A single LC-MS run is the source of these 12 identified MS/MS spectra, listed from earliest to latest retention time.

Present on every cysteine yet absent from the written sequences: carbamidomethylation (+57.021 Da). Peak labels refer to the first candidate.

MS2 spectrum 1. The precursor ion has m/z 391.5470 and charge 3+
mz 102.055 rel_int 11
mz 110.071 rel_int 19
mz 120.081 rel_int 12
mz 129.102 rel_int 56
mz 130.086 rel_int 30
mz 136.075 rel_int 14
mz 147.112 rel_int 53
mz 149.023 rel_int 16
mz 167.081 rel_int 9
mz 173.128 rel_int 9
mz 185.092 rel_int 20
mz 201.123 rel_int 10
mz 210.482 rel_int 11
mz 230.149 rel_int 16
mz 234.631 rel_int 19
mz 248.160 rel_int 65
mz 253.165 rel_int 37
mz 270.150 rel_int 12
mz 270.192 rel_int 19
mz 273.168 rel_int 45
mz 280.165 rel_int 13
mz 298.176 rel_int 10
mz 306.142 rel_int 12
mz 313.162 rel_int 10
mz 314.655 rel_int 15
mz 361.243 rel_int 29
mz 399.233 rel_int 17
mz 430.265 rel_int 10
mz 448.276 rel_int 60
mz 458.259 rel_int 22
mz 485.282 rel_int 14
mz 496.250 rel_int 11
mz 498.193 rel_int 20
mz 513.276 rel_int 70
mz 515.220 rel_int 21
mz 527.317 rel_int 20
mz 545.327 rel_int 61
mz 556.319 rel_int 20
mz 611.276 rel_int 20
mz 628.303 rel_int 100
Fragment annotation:
m/z 147.112: y1
m/z 248.160: y2
m/z 361.243: y3
m/z 448.276: y4
m/z 545.327: y5
m/z 273.168: y5^2+
m/z 270.192: b2
m/z 399.233: b3
m/z 513.276: b4
m/z 628.303: b5
m/z 314.655: b5^2+
m/z 129.102: y1-18
m/z 130.086: y1-17
m/z 230.149: y2-18
m/z 430.265: y4-18
m/z 527.317: y5-18
m/z 253.165: b2-17
m/z 496.250: b4-17
m/z 611.276: b5-17
m/z 306.142: b5-17^2+
m/z 485.282: a4
m/z 167.081: internal-PS-18
m/z 173.128: internal-SL-28
m/z 185.092: internal-PS
m/z 201.123: internal-SL
m/z 280.165: internal-PSL-18
m/z 298.176: internal-PSL
m/z 515.220: internal-REND
m/z 102.055: imm(E)
Peptide call: LRENDPSLTK (high)
Mods: none | Explained intensity: 83% | Source protein: Tropomodulin-1-like (LOC116299878, A0A6P8IEN3) | Stretches of unproven order: L1-R2

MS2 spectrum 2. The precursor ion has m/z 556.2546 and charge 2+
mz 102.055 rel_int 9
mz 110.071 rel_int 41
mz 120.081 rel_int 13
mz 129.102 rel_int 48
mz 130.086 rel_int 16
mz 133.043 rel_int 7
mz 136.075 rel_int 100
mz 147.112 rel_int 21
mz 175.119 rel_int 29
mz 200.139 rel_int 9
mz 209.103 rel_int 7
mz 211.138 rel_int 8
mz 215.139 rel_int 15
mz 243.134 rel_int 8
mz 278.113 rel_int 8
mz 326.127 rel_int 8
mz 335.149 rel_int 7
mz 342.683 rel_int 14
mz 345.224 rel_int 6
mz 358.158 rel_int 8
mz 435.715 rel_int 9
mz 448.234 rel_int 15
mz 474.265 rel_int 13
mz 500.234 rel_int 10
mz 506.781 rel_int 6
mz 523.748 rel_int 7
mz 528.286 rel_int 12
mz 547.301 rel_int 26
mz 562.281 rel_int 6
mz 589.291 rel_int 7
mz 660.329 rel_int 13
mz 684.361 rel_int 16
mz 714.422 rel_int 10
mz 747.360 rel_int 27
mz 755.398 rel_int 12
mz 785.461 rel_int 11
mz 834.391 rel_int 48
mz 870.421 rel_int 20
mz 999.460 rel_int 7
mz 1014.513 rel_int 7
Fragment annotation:
m/z 175.119: y1
m/z 345.224: y3
m/z 474.265: y4
m/z 589.291: y5
m/z 660.329: y6
m/z 747.360: y7
m/z 834.391: y8
m/z 278.113: b3
m/z 102.055: imm(E)
m/z 136.075: imm(Y)
Peptide call: GGYSSADEGIR (high)
Mods: none | Explained intensity: 39% | Stretches of unproven order: G1-Y3, G9-I10
Likely interfering peptide: LEDAHVICR/2 at m/z 556.78, with b2 243.134, y2 335.149, b3 358.158, y3 448.234, y4 547.301, y5 684.361, y6 755.398, y7 870.421, y8 999.460

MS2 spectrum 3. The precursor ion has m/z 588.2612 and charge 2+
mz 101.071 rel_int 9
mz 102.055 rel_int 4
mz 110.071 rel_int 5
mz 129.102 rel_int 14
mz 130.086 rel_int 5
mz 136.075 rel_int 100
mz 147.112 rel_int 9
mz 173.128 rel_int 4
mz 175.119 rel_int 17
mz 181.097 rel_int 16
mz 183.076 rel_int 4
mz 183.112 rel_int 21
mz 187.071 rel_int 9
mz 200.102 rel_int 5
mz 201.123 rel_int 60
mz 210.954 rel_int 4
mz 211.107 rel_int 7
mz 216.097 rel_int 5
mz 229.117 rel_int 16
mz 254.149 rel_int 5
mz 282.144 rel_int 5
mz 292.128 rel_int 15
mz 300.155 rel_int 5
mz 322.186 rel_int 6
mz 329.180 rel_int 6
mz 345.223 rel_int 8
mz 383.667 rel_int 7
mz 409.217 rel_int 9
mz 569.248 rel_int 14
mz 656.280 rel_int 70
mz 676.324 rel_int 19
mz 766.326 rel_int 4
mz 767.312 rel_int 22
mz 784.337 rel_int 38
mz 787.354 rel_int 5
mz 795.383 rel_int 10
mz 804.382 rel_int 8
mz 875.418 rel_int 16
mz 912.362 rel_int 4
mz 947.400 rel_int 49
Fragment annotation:
m/z 175.119: y1
m/z 322.186: y2
m/z 409.217: y3
m/z 569.248: y4
m/z 656.280: y5
m/z 784.337: y6
m/z 947.400: y7
m/z 229.117: b2
m/z 766.326: y6-18
m/z 383.667: y6-18^2+
m/z 211.107: b2-18
m/z 102.055: a1
m/z 201.123: a2
m/z 216.097: internal-QS
m/z 292.128: internal-YQ
m/z 101.071: imm(Q)
m/z 136.075: imm(Y)
Peptide call: EVYQSCSFR (high)
Mods: only the fixed ones | Explained intensity: 67% | Source protein: Uncharacterized protein LOC116292758 (LOC116292758, A0A6P8HTF7) | Stretches of unproven order: E1-V2

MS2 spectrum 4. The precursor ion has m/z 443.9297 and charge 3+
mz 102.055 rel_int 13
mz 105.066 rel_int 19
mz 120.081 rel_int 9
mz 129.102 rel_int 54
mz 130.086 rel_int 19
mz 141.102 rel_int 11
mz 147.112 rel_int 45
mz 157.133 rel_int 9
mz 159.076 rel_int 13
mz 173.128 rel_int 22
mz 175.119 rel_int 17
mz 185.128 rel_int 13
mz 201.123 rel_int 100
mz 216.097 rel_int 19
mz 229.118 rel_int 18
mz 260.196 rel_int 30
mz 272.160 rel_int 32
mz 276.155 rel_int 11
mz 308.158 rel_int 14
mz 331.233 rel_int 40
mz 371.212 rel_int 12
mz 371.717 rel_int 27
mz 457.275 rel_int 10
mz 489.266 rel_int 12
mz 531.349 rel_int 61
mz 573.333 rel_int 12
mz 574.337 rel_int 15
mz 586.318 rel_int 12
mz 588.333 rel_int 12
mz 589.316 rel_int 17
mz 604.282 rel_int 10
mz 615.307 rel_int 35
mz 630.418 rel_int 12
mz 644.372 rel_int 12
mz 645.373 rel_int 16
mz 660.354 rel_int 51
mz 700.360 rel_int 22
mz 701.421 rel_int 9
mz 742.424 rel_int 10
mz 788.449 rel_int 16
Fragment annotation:
m/z 147.112: y1
m/z 260.196: y2
m/z 331.233: y3
m/z 531.349: y5
m/z 630.418: y6
m/z 216.097: b2
m/z 457.275: b4
m/z 586.318: b5
m/z 700.360: b6
m/z 129.102: y1-18
m/z 130.086: y1-17
m/z 272.160: internal-SIA
m/z 102.055: imm(E)
Peptide call: SQKIENVSIALK (high)
Mods: none | Explained intensity: 41% | Source protein: Filamin-A-like (LOC116305872, A0A6P8IWE9) | Stretches of unproven order: S1-Q2, K3-I4, S8-I9
Likely interfering peptide: VSLVLNDK/2 at m/z 444.26, with y4 489.266, y5 588.333, y6 701.421, y7 788.449

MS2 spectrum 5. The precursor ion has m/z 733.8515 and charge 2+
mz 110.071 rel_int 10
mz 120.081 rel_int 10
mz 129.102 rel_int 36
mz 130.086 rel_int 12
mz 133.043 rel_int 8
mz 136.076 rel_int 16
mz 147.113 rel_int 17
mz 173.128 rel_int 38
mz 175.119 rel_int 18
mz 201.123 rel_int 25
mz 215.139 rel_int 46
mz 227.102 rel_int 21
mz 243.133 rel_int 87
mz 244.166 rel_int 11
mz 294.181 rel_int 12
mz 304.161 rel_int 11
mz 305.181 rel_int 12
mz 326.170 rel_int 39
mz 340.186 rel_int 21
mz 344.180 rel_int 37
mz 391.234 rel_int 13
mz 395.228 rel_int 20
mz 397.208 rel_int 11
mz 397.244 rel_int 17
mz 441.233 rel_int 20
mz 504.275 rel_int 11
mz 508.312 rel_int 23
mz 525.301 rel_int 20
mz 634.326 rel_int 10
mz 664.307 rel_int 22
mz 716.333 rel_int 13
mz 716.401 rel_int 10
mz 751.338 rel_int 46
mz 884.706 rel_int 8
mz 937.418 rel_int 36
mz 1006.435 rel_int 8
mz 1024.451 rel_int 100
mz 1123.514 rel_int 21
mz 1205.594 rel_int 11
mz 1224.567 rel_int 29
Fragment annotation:
m/z 147.113: y1
m/z 305.181: y3
m/z 504.275: y5
m/z 664.307: y6
m/z 751.338: y7
m/z 937.418: y8
m/z 1024.451: y9
m/z 1123.514: y10
m/z 1224.567: y11
m/z 243.133: b2
m/z 344.180: b3
m/z 129.102: y1-18
m/z 130.086: y1-17
m/z 201.123: y2-17
m/z 1006.435: y9-18
m/z 326.170: b3-18
m/z 215.139: a2
m/z 133.043: imm(C(cam))
Peptide call: LETVSWSCQASAK (high)
Mods: only the fixed ones | Explained intensity: 63% | Source protein: Ubiquitin carboxyl-terminal hydrolase 7-like (LOC116302692, A0A6P8IMX9) | Stretches of unproven order: L1-E2, Q9-A10, S11-A12

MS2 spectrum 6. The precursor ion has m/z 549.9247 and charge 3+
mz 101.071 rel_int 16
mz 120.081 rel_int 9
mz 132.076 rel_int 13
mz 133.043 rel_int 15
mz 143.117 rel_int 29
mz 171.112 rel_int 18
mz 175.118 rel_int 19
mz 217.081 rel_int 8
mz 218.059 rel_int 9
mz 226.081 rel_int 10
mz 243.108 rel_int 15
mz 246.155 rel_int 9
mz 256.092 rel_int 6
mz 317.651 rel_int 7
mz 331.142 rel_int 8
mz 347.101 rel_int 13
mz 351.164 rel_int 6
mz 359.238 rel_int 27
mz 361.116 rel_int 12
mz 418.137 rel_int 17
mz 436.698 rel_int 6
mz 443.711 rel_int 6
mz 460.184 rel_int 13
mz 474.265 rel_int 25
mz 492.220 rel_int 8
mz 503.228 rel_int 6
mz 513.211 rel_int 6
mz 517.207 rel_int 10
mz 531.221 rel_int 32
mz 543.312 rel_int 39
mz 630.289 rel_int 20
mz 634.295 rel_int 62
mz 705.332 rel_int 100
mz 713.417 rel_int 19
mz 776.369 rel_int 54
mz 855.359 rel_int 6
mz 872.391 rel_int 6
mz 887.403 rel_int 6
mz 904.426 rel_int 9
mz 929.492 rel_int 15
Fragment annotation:
m/z 175.118: y1
m/z 246.155: y2
m/z 359.238: y3
m/z 474.265: y4
m/z 634.295: y5
m/z 317.651: y5^2+
m/z 705.332: y6
m/z 776.369: y7
m/z 904.426: y8
m/z 171.112: b2
m/z 331.142: b3
m/z 460.184: b4
m/z 531.221: b5
m/z 630.289: b6
m/z 872.391: b8
m/z 887.403: y8-17
m/z 443.711: y8-18^2+
m/z 513.211: b5-18
m/z 855.359: b8-17
m/z 143.117: a2
m/z 503.228: a5
m/z 218.059: internal-GC
m/z 243.108: internal-NQ
m/z 347.101: internal-GCE
m/z 361.116: internal-CEA
m/z 418.137: internal-GCEA
m/z 101.071: imm(Q)
m/z 133.043: imm(C(cam))
Peptide call: IGCEAVNQAACDLAR (high)
Mods: only the fixed ones | Explained intensity: 79% | Source protein: Betaine--homocysteine S-methyltransferase 1-like isoform X1 (LOC116297504, A0A6P8I1E8) | Stretches of unproven order: I1-G2

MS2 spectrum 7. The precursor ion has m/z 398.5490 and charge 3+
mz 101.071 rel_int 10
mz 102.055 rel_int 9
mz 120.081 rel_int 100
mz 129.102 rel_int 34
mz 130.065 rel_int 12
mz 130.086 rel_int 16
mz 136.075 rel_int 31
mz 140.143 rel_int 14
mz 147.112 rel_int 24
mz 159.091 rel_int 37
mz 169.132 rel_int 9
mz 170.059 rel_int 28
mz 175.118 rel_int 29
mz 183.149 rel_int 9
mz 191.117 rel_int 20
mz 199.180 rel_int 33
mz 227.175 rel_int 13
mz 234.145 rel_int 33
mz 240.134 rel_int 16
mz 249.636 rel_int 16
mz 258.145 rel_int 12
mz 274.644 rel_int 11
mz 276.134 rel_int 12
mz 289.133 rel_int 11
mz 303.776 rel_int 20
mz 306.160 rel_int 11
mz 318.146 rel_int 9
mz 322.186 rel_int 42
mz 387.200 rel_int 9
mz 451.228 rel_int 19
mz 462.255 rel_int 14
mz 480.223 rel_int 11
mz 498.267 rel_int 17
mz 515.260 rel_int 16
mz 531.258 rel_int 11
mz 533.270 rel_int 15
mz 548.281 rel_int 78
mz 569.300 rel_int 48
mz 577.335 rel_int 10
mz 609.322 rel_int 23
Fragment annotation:
m/z 175.118: y1
m/z 322.186: y2
m/z 451.228: y3
m/z 548.281: y4
m/z 274.644: y4^2+
m/z 258.145: b2
m/z 533.270: b4
m/z 531.258: y4-17
m/z 240.134: b2-18
m/z 387.200: b3-18
m/z 515.260: b4-18
m/z 102.055: a1
m/z 276.134: internal-FQ
m/z 101.071: imm(Q)
m/z 120.081: imm(F)
Peptide call: EKFQIPEFR (high)
Mods: none | Explained intensity: 44% | Source protein: Myosin-10-like (LOC116307794, A0A6P8J216) | Stretches of unproven order: E1-K2, F3-Q4

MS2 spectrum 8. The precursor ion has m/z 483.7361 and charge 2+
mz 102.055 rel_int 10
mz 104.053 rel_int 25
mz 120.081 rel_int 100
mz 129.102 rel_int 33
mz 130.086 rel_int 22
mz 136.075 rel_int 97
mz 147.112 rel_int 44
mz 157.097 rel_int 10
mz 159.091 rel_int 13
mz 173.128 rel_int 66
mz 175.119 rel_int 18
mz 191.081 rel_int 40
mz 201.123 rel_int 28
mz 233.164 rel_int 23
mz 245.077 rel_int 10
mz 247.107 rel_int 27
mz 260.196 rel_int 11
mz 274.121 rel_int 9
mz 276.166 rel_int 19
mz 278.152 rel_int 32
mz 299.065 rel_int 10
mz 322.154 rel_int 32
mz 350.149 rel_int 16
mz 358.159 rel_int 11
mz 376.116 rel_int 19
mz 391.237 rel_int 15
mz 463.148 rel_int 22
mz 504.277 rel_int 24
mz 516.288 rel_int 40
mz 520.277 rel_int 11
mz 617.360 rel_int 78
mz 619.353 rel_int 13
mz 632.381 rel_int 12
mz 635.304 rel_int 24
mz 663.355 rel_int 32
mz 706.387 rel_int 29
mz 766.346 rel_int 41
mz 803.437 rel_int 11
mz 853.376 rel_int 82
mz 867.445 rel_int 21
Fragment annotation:
m/z 147.112: y1
m/z 278.152: y2
m/z 391.237: y3
m/z 520.277: y4
m/z 635.304: y5
m/z 766.346: y6
m/z 853.376: y7
m/z 201.123: b2
m/z 129.102: y1-18
m/z 130.086: y1-17
m/z 173.128: a2
m/z 358.159: internal-DEI
m/z 376.116: internal-MDE
m/z 463.148: internal-SMDE
m/z 102.055: imm(E)
m/z 104.053: imm(M)
Peptide call: LSMDEIMK (high)
Mods: none | Explained intensity: 41% | Source protein: Reticulocalbin-2-like (LOC116288785, A0A6P8HFX3) | Stretches of unproven order: none

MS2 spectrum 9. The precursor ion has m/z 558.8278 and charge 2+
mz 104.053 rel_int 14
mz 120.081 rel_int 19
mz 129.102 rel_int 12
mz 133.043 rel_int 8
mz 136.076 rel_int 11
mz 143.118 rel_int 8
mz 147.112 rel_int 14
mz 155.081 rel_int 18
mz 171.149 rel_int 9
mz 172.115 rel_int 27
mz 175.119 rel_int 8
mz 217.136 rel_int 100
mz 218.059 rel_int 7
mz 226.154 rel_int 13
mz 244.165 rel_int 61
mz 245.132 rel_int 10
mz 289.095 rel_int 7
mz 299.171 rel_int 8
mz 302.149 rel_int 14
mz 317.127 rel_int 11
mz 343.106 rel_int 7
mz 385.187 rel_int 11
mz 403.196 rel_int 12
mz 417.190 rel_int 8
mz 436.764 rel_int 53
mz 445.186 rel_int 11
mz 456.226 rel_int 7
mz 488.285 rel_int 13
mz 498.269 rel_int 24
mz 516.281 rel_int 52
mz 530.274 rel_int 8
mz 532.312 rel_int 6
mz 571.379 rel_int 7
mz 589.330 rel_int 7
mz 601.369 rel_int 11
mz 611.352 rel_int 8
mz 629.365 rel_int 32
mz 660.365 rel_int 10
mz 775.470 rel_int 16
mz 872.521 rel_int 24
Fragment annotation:
m/z 147.112: y1
m/z 244.165: y2
m/z 571.379: y5
m/z 775.470: y7
m/z 872.521: y8
m/z 436.764: y8^2+
m/z 245.132: b2
m/z 129.102: y1-18
m/z 226.154: y2-18
m/z 217.136: a2
m/z 155.081: internal-PG
m/z 302.149: internal-PGF
m/z 403.196: internal-PGFT
m/z 516.281: internal-PGFTL
m/z 629.365: internal-PGFTLI
m/z 104.053: imm(M)
m/z 120.081: imm(F)
Peptide call: MIPGFTLIPK (high)
Mods: none | Explained intensity: 67% | Source protein: Thromboxane-A synthase-like (LOC116287907, A0A6P8H4K1) | Stretches of unproven order: M1-I2, G4-F5, T6-I8

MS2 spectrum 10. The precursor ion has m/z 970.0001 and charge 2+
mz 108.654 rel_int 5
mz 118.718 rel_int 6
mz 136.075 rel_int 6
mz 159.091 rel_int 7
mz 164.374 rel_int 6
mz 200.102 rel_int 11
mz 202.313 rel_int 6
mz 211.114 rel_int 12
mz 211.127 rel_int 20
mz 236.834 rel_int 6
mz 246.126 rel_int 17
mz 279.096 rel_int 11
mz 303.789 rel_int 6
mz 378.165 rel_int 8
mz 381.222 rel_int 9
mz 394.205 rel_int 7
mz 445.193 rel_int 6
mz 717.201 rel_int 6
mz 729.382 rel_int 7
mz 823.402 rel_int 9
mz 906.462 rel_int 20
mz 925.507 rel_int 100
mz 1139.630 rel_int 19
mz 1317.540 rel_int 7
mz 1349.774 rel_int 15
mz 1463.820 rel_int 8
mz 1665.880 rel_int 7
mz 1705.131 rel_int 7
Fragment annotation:
m/z 729.382: y7
m/z 925.507: y9
m/z 1139.630: y11
m/z 1349.774: y13
m/z 1463.820: y15
m/z 1665.880: y17
m/z 246.126: a2
Peptide call: CIDSGGPITIPVGPETLGR (fairly high)
Mods: only the fixed ones | Explained intensity: 49% | Source protein: ATP synthase subunit beta (LOC116305101, A0A6P8IV21) | Stretches of unproven order: C1-I2, D3-S4, P7-I8, T9-I10, P11-V12, G13-R19

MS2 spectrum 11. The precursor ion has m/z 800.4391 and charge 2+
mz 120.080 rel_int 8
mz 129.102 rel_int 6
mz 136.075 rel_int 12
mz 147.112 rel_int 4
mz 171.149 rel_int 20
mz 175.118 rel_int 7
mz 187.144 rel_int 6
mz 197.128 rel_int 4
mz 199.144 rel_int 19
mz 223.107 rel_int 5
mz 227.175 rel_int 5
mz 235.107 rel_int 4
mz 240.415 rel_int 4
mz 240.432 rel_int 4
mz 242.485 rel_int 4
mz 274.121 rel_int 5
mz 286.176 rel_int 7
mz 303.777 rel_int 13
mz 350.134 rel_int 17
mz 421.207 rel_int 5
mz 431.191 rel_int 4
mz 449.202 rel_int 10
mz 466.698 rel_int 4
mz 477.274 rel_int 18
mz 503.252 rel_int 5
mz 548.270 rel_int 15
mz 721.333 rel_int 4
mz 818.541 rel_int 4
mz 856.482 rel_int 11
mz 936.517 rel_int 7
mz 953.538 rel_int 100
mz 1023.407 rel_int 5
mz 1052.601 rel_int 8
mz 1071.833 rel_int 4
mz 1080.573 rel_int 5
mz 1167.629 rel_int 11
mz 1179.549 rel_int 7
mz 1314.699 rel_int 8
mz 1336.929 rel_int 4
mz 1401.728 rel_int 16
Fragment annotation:
m/z 175.118: y1
m/z 856.482: y7
m/z 953.538: y8
m/z 477.274: y8^2+
m/z 1052.601: y9
m/z 1167.629: y10
m/z 1314.699: y11
m/z 1401.728: y12
m/z 199.144: b2
m/z 286.176: b3
m/z 548.270: b5
m/z 936.517: y8-17
m/z 171.149: a2
m/z 197.128: internal-VP
m/z 227.175: internal-IL
m/z 235.107: internal-SF
m/z 350.134: internal-SFD
m/z 449.202: internal-VSFD
m/z 120.080: imm(F)
Peptide call: VVSFDVPPQEILTR (high)
Mods: none | Explained intensity: 72% | Source protein: Mechanosensory protein 2-like (LOC116304173, A0A6P8IU55) | Stretches of unproven order: P8-T13

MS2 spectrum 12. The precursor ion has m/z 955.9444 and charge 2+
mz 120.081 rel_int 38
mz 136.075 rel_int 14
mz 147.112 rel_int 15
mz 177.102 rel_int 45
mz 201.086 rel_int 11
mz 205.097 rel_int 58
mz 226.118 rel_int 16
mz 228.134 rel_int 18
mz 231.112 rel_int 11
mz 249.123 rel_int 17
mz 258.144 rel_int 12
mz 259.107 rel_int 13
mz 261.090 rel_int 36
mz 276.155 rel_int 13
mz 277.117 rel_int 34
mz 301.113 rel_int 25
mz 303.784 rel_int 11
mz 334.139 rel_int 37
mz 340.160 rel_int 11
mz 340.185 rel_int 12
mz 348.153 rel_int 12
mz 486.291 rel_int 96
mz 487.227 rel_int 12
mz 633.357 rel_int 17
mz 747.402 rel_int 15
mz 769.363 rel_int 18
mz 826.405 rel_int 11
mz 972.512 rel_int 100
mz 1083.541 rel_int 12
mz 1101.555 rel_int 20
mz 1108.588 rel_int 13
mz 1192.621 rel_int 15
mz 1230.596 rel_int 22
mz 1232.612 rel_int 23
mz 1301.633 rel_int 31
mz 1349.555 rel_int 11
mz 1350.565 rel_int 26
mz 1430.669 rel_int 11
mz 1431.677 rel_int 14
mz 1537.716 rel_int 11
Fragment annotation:
m/z 147.112: y1
m/z 276.155: y2
m/z 486.291: y4
m/z 633.357: y5
m/z 747.402: y6
m/z 972.512: y8
m/z 1101.555: y9
m/z 1230.596: y10
m/z 1301.633: y11
m/z 1430.669: y12
m/z 205.097: b2
m/z 334.139: b3
m/z 258.144: y2-18
m/z 1083.541: y9-18
m/z 177.102: a2
m/z 201.086: internal-EA
m/z 226.118: internal-PQ
m/z 249.123: internal-FE-28
m/z 259.107: internal-FE-18
m/z 277.117: internal-FE
m/z 340.160: internal-PQN
m/z 340.185: internal-PLE
m/z 348.153: internal-FEA
m/z 487.227: internal-PQNF
m/z 120.081: imm(F)
m/z 1431.677: y12 M+1
Peptide call: GFEFEAEEPQNFPLEK (high)
Mods: none | Explained intensity: 74% | Source protein: Sodium/potassium-transporting ATPase subunit alpha (LOC116297980, A0A6P8IAD9) | Stretches of unproven order: G1-F2, P9-Q10, P13-L14

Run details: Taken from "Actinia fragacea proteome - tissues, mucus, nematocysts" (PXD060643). Sample: Actinia fragacea. Conditions of this sample: material: nematocysts; extract: SDT buffer protein extract, trypsin digest. Digest: trypsin. The mass spectrometer used for acquisition was Q Exactive HF.